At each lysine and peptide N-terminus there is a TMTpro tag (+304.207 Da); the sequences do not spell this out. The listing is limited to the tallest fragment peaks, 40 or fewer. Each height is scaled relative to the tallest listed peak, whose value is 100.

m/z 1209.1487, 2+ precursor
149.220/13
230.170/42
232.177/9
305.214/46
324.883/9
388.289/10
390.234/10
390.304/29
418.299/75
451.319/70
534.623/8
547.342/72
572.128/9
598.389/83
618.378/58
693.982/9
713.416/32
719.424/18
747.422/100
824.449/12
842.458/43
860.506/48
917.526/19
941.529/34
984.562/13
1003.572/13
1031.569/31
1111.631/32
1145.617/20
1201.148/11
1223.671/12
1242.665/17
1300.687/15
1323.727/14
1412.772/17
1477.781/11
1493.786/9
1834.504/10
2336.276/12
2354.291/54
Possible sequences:
1. LEAELGNM[+15.9949]QGLVEDFK, confident
Modified residues: oxidation on M8
Molecular formula: C94[13C]14H175N21[15N]4O34S
Monoisotopic mass: 2416.2805 Da
Error: +1.0 ppm
Protein match: Keratin, type II cytoskeletal 8 (Krt8, P11679)
Order taken from the database: M8-Q9, G10-L11
Marked peaks: {"451.32": "y1+", "598.39": "y2+", "713.42": "y3+", "842.46": "y4+", "941.53": "y5+", "1111.63": "y7+", "418.30": "b1+", "547.34": "b2+", "618.38": "b3+", "747.42": "b4+", "860.51": "b5+", "917.53": "b6+", "1031.57": "b7+", "824.45": "y4-H2O+", "1493.79": "y11-CH4SO+", "1242.67": "b9-CH4SO+", "1412.77": "b11-CH4SO+", "390.30": "a1+", "719.42": "a4+", "1003.57": "a7+", "305.21": "cleaved tag"}

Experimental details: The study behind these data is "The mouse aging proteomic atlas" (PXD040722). In terms of species, the sample is from Mus musculus. Sample conditions: strain: C57BL/6J; genotype: wild type; mixed in run: ages 6, 15, 24 and 30 months. The peptides result from digestion with trypsin. Instrument = Orbitrap Fusion Lumos.